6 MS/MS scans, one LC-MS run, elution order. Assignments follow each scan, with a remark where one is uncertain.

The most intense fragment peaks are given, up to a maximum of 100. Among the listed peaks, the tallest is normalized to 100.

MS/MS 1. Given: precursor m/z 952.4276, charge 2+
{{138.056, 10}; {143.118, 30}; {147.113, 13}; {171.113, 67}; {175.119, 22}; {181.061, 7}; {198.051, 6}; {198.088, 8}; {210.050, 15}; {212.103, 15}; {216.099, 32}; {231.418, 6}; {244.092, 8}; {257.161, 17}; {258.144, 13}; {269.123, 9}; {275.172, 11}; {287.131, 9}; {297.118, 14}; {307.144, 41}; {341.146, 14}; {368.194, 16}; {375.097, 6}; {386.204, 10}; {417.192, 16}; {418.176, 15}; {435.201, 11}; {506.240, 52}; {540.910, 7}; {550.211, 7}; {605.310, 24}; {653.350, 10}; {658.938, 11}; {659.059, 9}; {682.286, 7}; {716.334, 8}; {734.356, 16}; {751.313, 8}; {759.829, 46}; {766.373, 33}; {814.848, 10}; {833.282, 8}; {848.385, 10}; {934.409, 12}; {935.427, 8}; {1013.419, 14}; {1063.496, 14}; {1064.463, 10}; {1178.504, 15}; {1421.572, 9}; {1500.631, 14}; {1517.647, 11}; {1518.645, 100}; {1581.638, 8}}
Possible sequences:
* VASQPNEN[Deamidated]SQNEVAQC[Carbamidomethyl]K | fair
* VASQPNENSQN[Deamidated]EVAQC[Carbamidomethyl]K | speculative
* VASQPNENSQ[Deamidated]NEVAQC[Carbamidomethyl]K | speculative
The peaks do not settle the modification site.
What each peak is for the leading candidate: 1518.65 = y13; 171.11 = b2; 506.24 = y4; 759.83 = y13^2+; 307.14 = y2; 216.10 = int SQ; 143.12 = a2; 605.31 = y5; 368.19 = b4-H2O; 417.19 = y3-H2O; 734.36 = y6; 1178.50 = y10; 418.18 = y3-NH3; 212.10 = int PN; 341.15 = int PNE; 1500.63 = y13-H2O; 1063.50 = y9; 147.11 = y1; 258.14 = b3; 435.20 = y3; 386.20 = b4; 814.85 = y14-H2O^2+; 848.39 = y7; 1421.57 = y12; 244.09 = int NE; 716.33 = y6-H2O; 751.31 = y13-NH3^2+; 198.09 = int SQ-H2O

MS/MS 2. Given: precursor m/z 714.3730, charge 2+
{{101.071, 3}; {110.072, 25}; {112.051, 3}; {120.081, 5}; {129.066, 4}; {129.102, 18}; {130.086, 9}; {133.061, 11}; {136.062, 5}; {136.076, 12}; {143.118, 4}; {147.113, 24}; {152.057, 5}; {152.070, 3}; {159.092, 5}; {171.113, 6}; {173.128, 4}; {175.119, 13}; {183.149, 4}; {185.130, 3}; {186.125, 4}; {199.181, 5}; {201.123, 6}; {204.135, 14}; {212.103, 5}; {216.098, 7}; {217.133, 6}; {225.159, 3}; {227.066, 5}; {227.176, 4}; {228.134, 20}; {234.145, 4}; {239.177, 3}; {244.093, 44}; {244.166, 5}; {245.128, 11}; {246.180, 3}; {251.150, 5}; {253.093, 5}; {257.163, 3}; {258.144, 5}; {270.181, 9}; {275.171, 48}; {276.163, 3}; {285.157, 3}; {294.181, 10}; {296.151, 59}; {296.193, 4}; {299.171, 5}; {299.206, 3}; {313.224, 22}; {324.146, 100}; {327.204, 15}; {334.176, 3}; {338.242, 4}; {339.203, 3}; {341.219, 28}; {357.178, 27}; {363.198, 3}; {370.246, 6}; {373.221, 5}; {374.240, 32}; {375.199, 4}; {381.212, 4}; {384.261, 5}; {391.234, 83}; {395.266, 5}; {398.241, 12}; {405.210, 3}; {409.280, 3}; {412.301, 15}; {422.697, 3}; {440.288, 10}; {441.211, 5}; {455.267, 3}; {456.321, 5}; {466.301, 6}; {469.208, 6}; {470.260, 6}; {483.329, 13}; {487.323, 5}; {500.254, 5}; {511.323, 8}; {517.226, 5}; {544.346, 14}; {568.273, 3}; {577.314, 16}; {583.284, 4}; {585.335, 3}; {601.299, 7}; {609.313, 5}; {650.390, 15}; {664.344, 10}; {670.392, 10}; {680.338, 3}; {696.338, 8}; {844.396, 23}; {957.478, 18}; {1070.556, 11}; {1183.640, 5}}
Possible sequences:
* DQLLISQEHSTR isolated at M+1 | firm
Matched intensity: 18%
What each peak is: 244.09 = b2; 357.18 = b3; 110.07 = immonium H; 844.40 = y7; 957.48 = y8; 175.12 = y1; 1070.56 = y9; 216.10 = a2; 470.26 = b4; 227.07 = b2-NH3; 500.25 = y4; 1183.64 = y10; 422.70 = y7^2+; 101.07 = immonium Q; 276.16 = y2; 363.20 = y3

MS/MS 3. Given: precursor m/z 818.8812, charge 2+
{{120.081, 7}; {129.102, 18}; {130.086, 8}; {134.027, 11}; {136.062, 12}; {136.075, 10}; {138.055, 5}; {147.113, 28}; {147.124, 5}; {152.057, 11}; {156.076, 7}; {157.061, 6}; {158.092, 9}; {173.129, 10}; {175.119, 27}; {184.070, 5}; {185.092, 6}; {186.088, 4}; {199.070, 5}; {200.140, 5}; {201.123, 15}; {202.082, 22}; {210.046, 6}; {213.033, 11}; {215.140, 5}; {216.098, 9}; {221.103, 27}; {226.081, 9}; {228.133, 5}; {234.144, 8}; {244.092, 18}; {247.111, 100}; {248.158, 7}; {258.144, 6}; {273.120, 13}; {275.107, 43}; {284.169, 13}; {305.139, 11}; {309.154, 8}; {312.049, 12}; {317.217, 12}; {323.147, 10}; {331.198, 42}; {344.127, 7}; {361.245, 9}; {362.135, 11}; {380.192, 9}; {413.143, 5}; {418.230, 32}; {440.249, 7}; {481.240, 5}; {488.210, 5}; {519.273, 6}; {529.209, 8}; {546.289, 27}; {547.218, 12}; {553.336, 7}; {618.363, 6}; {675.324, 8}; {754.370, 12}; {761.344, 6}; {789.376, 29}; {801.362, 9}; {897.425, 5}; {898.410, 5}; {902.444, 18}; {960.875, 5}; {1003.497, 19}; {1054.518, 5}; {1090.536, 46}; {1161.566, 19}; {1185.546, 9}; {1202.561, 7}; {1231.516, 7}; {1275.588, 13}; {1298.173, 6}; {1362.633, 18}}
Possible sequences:
* C[Carbamidomethyl]LSN[Deamidated]ASTINEGASPSK | good
Matched intensity: 33%
What each peak is: 1090.54 = y11; 331.20 = y3; 418.23 = y4; 789.38 = y8; 147.11 = y1; 546.29 = y6; 1003.50 = y10; 1161.57 = y12; 902.44 = y9; 129.10 = y1-H2O; 547.22 = b5; 216.10 = int GAS; 675.32 = y7; 234.14 = y2; 130.09 = y1-NH3; 529.21 = b5-H2O

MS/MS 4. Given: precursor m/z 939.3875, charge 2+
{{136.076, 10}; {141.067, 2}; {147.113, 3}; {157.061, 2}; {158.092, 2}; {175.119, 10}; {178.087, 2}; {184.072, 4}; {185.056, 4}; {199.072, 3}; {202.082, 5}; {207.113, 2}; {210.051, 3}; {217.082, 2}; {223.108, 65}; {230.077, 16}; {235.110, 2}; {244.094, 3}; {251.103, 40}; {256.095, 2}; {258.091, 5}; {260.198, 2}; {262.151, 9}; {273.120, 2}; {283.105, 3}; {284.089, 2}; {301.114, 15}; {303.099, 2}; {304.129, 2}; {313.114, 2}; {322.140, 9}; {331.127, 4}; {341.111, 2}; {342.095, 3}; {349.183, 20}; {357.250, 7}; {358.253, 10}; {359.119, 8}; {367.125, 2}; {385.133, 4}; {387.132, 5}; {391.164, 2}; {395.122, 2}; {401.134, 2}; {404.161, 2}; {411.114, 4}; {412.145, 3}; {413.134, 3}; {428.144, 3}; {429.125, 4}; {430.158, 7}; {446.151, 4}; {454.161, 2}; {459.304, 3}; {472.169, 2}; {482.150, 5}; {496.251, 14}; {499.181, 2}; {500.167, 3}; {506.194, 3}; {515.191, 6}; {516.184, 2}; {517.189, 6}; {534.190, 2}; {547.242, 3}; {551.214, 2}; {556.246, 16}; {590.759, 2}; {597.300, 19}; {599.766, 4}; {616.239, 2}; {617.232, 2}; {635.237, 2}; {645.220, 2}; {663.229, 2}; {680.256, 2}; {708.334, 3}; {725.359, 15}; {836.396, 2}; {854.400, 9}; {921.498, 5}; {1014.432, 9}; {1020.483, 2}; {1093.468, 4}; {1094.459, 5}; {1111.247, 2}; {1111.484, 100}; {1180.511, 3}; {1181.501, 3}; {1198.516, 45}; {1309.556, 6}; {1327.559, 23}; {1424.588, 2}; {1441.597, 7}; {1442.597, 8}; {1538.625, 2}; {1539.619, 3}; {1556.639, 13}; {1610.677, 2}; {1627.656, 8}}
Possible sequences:
* SYAN[Deamidated]NESPC[Carbamidomethyl]EQTFSSR | good
* SYANN[Deamidated]ESPC[Carbamidomethyl]EQTFSSR | speculative
The peaks do not settle the modification site.
Matched intensity: 81%
What each peak is for the leading candidate: 1111.48 = y9; 223.11 = a2; 1198.52 = y10; 251.10 = b2; 1327.56 = y11; 349.18 = y3; 597.30 = y5; 556.25 = y9^2+; 230.08 = int N[Deamidated]N; 301.11 = int AN[Deamidated]N; 725.36 = y6; 496.25 = y4; 1556.64 = y13; 175.12 = y1; 136.08 = immonium Y; 854.40 = y7; 1014.43 = y8; 262.15 = y2; 322.14 = b3; 1442.60 = y12 iso1; 1627.66 = y14; 359.12 = int N[Deamidated]NE; 1441.60 = y12; 430.16 = int AN[Deamidated]NE; 515.19 = int PC[Carbamidomethyl]EQ; 1309.56 = y11-H2O; 387.13 = int PC[Carbamidomethyl]E; 258.09 = int PC[Carbamidomethyl]; 1094.46 = y9-NH3; 202.08 = int N[Deamidated]N-CO; 1093.47 = y9-H2O; 331.13 = int NES; 446.15 = int N[Deamidated]NES; 599.77 = y10^2+; 1539.62 = y13-H2O iso1; 244.09 = int NE; 1180.51 = y10-H2O; 547.24 = y9-H2O^2+; 199.07 = int ES-H2O; 708.33 = y6-NH3; 304.13 = b3-H2O; 680.26 = b6; 1538.63 = y13-H2O; 663.23 = b6-NH3; 590.76 = y10-H2O^2+; 235.11 = int YA; 616.24 = int PC[Carbamidomethyl]EQT; 341.11 = int N[Deamidated]NE-H2O; 207.11 = int YA-CO; 217.08 = int ES; 158.09 = y1-NH3; 836.40 = y7-H2O; 551.21 = b5; 313.11 = int NES-H2O; 1424.59 = y12-NH3

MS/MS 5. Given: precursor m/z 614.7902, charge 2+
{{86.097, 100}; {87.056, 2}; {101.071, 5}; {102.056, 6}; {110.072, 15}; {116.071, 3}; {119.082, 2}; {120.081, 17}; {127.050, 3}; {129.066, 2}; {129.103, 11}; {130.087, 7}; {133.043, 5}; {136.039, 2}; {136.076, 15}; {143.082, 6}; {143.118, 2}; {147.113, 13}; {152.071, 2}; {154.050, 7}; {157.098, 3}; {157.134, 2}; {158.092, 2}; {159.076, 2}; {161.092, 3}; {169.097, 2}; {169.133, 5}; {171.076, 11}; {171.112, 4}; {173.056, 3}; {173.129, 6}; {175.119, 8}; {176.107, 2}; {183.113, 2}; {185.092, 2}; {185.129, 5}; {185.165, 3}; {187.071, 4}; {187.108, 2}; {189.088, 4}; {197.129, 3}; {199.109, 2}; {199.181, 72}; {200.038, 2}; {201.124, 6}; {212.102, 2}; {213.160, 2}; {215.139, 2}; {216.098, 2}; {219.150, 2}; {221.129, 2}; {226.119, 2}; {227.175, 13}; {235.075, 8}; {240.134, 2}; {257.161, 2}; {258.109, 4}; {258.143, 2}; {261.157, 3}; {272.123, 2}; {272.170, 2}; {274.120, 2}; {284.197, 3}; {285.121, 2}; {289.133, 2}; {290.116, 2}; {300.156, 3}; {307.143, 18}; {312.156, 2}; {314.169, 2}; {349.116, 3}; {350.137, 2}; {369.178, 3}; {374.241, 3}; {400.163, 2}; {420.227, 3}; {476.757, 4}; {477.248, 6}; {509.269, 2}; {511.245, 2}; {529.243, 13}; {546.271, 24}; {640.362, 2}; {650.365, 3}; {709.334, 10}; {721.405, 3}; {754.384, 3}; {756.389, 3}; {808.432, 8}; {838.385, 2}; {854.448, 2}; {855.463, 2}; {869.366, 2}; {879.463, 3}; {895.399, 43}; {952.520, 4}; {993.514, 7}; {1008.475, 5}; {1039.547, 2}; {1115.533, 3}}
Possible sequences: not identified

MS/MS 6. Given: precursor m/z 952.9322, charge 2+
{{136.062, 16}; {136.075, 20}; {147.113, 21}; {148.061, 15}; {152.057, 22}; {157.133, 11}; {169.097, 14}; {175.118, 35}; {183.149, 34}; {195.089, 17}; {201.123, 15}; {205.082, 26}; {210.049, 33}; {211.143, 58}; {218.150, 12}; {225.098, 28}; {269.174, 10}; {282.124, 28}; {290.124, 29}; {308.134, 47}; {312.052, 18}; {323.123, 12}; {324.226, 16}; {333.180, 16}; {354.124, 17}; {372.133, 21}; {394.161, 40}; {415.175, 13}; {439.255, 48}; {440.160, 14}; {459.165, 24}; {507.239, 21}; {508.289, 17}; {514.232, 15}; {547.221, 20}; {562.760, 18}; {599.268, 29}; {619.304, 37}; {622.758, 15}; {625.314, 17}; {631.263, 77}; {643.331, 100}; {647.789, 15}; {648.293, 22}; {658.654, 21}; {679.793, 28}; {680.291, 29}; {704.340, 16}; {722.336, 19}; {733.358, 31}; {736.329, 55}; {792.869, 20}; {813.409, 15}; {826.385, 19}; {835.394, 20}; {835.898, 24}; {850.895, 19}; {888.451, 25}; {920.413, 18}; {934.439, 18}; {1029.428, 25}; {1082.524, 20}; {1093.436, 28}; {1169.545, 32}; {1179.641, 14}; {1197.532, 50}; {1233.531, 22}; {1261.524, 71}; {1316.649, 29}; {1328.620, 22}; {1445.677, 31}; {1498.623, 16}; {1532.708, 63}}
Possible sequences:
* SM[Oxidation]HSEAYRDPAPLLDGE isolated at M+1 | firm
Matched intensity: 49%
What each peak is: 643.33 = y6; 631.26 = b11^2+; 1261.52 = b11; 1532.71 = y14; 736.33 = b13^2+; 1197.53 = b11-CH4SO; 439.26 = int PLLD; 308.13 = b3-CH4SO; 1445.68 = y13; 1316.65 = y12; 680.29 = b12^2+ iso1; 679.79 = b12^2+; 1093.44 = b9; 205.08 = y2; 459.17 = b4; 835.90 = y15^2+ iso1; 1233.53 = a11; 372.13 = b3; 547.22 = b9^2+; 792.87 = b14^2+; 835.39 = y15^2+; 136.08 = immonium Y; 826.39 = y15-H2O^2+; 625.31 = y6-H2O; 354.12 = b3-H2O; 324.23 = int PLL; 622.76 = b11-NH3^2+; 148.06 = y1

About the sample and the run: Species listed for the study: Caenorhabditis elegans and Homo sapiens. Digest: trypsin. The fragmentation method was HCD, and the measurements were made on Q Exactive HF.